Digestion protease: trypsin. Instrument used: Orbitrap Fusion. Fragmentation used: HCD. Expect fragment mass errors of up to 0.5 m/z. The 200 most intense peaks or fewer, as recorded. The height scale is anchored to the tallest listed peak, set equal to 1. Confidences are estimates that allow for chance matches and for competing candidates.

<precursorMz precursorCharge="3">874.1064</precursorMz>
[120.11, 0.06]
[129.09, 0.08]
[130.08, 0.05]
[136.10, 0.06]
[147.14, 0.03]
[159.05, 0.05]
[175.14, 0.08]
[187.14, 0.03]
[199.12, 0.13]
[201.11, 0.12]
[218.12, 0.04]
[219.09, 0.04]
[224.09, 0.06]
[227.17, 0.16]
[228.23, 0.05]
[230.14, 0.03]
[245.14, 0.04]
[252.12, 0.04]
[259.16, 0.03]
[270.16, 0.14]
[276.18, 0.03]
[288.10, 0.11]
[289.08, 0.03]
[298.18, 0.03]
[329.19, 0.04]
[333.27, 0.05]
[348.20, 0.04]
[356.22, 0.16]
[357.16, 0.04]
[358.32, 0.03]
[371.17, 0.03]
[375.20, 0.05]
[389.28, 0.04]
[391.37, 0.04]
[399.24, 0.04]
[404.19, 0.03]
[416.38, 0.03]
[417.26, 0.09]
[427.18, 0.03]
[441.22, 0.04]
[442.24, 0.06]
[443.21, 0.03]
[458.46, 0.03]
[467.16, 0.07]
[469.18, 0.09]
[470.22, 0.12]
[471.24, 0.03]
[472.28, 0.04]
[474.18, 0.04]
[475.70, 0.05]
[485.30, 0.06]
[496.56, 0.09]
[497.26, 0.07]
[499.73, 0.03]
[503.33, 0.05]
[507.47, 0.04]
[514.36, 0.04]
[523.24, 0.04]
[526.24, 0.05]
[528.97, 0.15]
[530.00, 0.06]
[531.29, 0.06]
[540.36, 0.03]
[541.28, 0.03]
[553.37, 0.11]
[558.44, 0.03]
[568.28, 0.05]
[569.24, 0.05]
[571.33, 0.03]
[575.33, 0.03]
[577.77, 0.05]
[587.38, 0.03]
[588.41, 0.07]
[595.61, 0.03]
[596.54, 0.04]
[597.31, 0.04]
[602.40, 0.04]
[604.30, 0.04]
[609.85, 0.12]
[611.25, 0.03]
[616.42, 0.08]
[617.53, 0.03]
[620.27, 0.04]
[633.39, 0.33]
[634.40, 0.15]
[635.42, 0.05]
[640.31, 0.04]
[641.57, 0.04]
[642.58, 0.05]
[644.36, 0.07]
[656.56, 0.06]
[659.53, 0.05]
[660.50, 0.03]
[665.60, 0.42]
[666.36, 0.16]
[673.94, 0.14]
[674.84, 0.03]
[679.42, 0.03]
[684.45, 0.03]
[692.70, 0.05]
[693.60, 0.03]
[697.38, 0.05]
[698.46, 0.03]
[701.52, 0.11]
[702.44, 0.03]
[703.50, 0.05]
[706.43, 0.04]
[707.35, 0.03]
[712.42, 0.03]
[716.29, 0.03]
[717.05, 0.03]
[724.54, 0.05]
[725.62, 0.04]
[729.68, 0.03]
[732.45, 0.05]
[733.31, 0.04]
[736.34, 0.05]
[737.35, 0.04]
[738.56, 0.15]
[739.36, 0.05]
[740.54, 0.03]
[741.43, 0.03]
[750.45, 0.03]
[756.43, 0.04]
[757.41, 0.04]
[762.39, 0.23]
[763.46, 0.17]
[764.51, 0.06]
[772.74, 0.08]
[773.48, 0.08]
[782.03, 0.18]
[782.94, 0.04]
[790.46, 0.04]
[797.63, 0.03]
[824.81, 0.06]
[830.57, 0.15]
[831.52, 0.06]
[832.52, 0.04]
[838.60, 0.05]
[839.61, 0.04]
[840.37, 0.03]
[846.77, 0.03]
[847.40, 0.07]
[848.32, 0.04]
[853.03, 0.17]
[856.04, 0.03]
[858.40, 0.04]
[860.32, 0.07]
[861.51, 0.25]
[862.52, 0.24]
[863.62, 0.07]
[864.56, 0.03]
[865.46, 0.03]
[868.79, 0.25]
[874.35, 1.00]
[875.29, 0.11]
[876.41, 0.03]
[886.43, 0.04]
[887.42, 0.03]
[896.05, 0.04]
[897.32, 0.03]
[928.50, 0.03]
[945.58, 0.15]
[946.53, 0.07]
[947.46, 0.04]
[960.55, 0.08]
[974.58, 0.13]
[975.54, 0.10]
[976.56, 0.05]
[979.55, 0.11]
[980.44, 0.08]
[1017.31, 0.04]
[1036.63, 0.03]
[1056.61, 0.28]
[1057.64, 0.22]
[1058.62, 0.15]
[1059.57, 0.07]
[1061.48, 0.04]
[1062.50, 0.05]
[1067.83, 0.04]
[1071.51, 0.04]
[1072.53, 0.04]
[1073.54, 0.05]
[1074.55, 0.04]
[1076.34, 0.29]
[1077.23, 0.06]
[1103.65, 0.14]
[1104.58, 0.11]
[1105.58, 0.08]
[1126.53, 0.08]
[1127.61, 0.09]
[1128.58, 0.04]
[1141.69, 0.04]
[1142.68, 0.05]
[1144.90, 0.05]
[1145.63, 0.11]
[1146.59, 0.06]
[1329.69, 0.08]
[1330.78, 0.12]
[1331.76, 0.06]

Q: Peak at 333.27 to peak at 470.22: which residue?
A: Peak-to-peak difference 136.95; matches histidine (H), residue mass 137.06.

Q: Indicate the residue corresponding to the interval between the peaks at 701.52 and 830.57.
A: The residue matching the gap of 129.05 is glutamate (E), residue mass 129.04.

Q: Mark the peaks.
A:
* 120.11 = a1+
* 175.14 = y1+
* 270.16 = y2-H2O+
* 333.27 = b3+
* 375.20 = y3+
* 470.22 = b4+
* 471.24 = b4+ M+1
* 588.41 = y5+
* 609.85 = b11++
* 673.94 = b12++
* 684.45 = y6-NH3+
* 701.52 = y6+
* 702.44 = y6+ M+1
* 738.56 = b13++
* 782.03 = b14++
* 830.57 = y7+
* 831.52 = y7+ M+1
* 838.60 = b15++
* 896.05 = b16++
* 928.50 = y8-NH3+
* 945.58 = y8+
* 946.53 = y8+ M+1
* 960.55 = b17++
* 974.58 = b9-H2O+
* 975.54 = b9-H2O+ M+1
* 1017.31 = b18++
* 1076.34 = y19++
* 1144.90 = y20++
* 1145.63 = y10+
* 1146.59 = y10+ M+1

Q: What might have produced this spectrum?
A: M(+15.99)ANHPRPGDIIQESLDELNVSLR (0.99)

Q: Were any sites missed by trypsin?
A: The peptide contains none.

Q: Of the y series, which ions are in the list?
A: y1, y3, y5, y6, y7, y8, y10, y19 and y20.